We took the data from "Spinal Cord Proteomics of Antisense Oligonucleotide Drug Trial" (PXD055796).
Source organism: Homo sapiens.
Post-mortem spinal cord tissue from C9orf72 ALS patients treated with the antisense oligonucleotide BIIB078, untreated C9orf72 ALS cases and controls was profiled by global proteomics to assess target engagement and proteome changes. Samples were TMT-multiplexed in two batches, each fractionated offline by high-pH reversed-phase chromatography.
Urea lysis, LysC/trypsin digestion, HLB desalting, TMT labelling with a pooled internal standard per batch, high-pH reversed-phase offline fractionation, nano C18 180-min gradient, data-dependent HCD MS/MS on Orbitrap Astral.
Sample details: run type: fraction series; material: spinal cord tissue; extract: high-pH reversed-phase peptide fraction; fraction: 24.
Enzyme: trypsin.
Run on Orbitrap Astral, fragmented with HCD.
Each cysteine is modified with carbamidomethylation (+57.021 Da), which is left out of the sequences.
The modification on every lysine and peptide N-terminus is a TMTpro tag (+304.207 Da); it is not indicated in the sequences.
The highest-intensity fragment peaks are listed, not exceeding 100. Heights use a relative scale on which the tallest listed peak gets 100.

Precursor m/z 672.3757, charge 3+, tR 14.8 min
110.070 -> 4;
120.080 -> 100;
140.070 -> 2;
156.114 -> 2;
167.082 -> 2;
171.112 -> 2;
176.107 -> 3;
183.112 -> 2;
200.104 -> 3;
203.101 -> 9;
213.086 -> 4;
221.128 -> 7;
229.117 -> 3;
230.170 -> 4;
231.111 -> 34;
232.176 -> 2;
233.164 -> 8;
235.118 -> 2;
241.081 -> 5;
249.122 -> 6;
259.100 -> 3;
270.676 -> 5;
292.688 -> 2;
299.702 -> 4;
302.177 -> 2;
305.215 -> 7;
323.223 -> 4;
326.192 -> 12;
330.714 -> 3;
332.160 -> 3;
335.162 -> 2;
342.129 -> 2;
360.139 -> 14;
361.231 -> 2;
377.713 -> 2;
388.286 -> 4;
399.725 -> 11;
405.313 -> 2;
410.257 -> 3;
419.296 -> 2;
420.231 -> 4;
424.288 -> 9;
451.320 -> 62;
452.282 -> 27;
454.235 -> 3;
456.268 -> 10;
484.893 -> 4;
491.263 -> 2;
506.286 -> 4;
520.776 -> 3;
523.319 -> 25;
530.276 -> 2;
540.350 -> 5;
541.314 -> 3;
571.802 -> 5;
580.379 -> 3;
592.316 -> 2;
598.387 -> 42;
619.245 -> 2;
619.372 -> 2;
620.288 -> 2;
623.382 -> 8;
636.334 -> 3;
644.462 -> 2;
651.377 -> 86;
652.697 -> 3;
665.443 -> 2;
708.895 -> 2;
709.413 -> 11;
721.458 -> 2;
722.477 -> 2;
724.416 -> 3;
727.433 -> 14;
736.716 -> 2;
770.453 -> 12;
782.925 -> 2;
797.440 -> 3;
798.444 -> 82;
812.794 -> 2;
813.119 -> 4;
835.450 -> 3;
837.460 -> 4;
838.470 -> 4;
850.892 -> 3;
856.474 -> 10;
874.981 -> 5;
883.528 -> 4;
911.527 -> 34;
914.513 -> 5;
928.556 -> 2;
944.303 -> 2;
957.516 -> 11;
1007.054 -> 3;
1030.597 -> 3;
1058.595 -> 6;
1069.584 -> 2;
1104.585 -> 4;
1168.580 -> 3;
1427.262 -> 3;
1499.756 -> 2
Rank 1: FAQFLFTEEFK (99%)
Elemental formula: C86[13C]14H145N15[15N]4O24
Error: -0.4 ppm
Matched intensity: 73%
Bond coverage: 10 of 10
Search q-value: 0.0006
Precursor neutral mass: 2014.105 Da
Annotated peaks: [(120.080, "imm. F"), (200.104, "AQ internal"), (221.128, "FT-CO internal"), (231.111, "FT-H2O internal"), (249.122, "FT internal"), (299.702, "y2 2+"), (305.215, "cleaved tag"), (342.129, "TEE-H2O internal"), (360.139, "TEE internal"), (420.231, "y4-NH3 2+"), (424.288, "a1"), (451.320, "y1"), (452.282, "b1"), (523.319, "b2"), (580.379, "y2-H2O"), (598.387, "y2"), (623.382, "a3"), (651.377, "b3"), (709.413, "y3-H2O"), (727.433, "y3"), (770.453, "a4"), (798.444, "b4"), (838.470, "y4-H2O"), (856.474, "y4"), (883.528, "a5"), (911.527, "b5"), (957.516, "y5"), (1030.597, "a6"), (1058.595, "b6"), (1104.585, "y6")]